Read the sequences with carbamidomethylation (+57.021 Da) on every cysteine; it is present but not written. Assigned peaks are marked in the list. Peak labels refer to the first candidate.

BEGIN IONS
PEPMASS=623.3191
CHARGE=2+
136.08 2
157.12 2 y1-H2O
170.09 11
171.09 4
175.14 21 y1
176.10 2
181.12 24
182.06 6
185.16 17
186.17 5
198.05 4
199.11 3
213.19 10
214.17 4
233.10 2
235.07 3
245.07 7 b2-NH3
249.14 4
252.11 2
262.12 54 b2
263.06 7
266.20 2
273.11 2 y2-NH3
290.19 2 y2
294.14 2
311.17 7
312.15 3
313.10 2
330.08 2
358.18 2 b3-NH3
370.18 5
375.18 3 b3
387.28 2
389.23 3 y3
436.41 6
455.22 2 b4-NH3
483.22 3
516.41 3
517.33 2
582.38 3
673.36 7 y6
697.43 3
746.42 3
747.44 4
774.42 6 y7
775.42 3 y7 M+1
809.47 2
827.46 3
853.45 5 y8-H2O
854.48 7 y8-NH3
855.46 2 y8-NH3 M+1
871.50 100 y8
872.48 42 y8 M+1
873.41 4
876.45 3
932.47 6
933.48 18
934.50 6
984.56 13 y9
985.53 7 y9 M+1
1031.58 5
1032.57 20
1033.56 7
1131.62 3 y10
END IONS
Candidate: NM(ox)IPTGNIVDR 99%
Modified residues: oxidation on M2
Molecular formula: C51H88N16O18S
Calculated monoisotopic mass: 1244.6183 Da
Intensity explained: 56%
Residues the ladder does not order: G6-I8

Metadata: Species listed for the study: Saccharomyces cerevisiae and Caenorhabditis elegans. Recorded for this sample: strain: BY4741 pdr5 deletion; material: whole-cell lysate; medium: SC-Ura with 2% galactose; time: 6 h galactose induction. Instrument | Orbitrap Fusion Lumos. Fragment masses are of low resolution, good to about 0.5 m/z.